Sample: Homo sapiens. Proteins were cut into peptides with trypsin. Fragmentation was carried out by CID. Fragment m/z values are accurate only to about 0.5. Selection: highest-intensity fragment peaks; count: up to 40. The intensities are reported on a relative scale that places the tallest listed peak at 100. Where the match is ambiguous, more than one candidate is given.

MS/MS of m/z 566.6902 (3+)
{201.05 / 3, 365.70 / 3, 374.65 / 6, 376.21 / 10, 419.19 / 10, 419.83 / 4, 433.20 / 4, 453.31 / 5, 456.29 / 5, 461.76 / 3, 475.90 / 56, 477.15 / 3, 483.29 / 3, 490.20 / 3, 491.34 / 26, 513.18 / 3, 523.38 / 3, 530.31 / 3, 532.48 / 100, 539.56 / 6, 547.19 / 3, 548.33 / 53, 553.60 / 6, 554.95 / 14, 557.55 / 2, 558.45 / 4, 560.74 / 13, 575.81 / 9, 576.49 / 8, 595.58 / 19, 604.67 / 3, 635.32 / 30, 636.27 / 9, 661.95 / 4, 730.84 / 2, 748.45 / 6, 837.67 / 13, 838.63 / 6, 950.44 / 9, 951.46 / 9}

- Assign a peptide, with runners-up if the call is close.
  - [+229.1629]-LLPINGLLSGDK[+229.1629] (very high, 99%)

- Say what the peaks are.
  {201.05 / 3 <?>, 365.70 / 3 <?>, 374.65 / 6 <?>, 376.21 / 10 <y1>, 419.19 / 10 <b6++>, 419.83 / 4 <?>, 433.20 / 4 <?>, 453.31 / 5 <?>, 456.29 / 5 <b2>, 461.76 / 3 <?>, 475.90 / 56 <b7++>, 477.15 / 3 <?>, 483.29 / 3 <?>, 490.20 / 3 <?>, 491.34 / 26 <y2>, 513.18 / 3 <?>, 523.38 / 3 <b8-H2O++>, 530.31 / 3 <y3-H2O>, 532.48 / 100 <b8++>, 539.56 / 6 <?>, 547.19 / 3 <?>, 548.33 / 53 <y3>, 553.60 / 6 <?>, 554.95 / 14 <?>, 557.55 / 2 <?>, 558.45 / 4 <?>, 560.74 / 13 <precursor-H2O+++>, 575.81 / 9 <b9++>, 576.49 / 8 <?>, 595.58 / 19 <b10-H2O++>, 604.67 / 3 <b10++>, 635.32 / 30 <y4>, 636.27 / 9 <y4 isotope>, 661.95 / 4 <b11++>, 730.84 / 2 <?>, 748.45 / 6 <y5>, 837.67 / 13 <b6>, 838.63 / 6 <b6 isotope>, 950.44 / 9 <b7>, 951.46 / 9 <?>}

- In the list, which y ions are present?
  y1, y2, y3, y4 and y5.

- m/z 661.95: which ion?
  m/z: 661.95 | Ion: b11++ | Description: the first 11 residues (LLPINGLLSGD), charge 2+